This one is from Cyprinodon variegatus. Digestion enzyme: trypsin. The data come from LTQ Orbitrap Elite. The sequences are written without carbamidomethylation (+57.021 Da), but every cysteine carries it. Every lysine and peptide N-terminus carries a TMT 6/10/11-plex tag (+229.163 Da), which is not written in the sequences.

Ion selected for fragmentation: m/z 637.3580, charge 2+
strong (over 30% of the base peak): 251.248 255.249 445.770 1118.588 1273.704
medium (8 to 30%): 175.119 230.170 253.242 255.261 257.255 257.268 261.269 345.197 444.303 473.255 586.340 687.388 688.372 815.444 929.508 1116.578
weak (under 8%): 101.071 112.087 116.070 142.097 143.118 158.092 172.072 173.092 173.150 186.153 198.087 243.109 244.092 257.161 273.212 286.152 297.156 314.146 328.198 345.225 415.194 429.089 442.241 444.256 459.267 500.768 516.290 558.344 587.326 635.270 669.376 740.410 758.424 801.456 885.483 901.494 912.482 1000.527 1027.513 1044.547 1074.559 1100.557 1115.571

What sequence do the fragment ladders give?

The precursor appears at m/z 637.3580 with charge 2+; its neutral mass is 1272.701 Da.

y ions, from the C-terminus, starting at water plus a proton (19.018):
y1 175.119: +156.101 = R
y3 345.225: +170.106 = perhaps A + V, or G + L/I (order unknown)
y4 459.267: +114.042 = N
y5 516.290: +57.023 = G
y6 587.326: +71.036 = A
y7 688.372: +101.046 = T
y8 801.456: +113.084 = L/I
y9 929.508: +128.052 = Q
Step from the last y ion to MH+: 344.20 = D with the terminal +229.16

b ions in order from the N-terminus, measured from a proton (1.007):
b1 345.197: +344.190 = D with the terminal +229.16
b2 473.255: +128.058 = Q
b3 586.340: +113.085 = L/I
b4 687.388: +101.048 = T
b5 758.424: +71.036 = A
b6 815.444: +57.020 = G
b8 1000.527: +185.083 = perhaps A + N, or G + Q (order unknown)
From the last b ion up to MH+ less water: 255.17 = perhaps R + V (order unknown)

Between the cleavages of b 1000.527 and y 345.225, by the precursor mass: 71.04 = A
Between the cleavages of b 1000.527 and y 175.119, by the precursor mass: 99.07 = V

The match is DQITAGNAVR (calculated mass 1272.699 Da). The steps do not tell L from I, so the letters chosen there are not shown by the ladders.

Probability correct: 99%
Interpreted peaks: y1+ +R 175.119, y3+ +AV 345.225, y4+ +N 459.267, y5+ +G 516.290, y6+ +A 587.326, y7+ +T 688.372, y8+ +I 801.456, y9+ +Q 929.508, b1+ +D 345.197, b2+ +Q 473.255, b3+ +I 586.340, b4+ +T 687.388, b5+ +A 758.424, b6+ +G 815.444, b8+ +NA 1000.527, y1-NH3+ 158.092, y2-NH3+ 257.161, y3-NH3+ 328.198, y4-NH3+ 442.241, y9-NH3+ 912.482, b4-H2O+ 669.376, b5-H2O+ 740.410, a3+ 558.344, precursor+ 1273.704, internal-AGN 243.109, internal-AGNA 314.146, immonium Q 101.071, immonium R-NH3 112.087, whole tag 230.170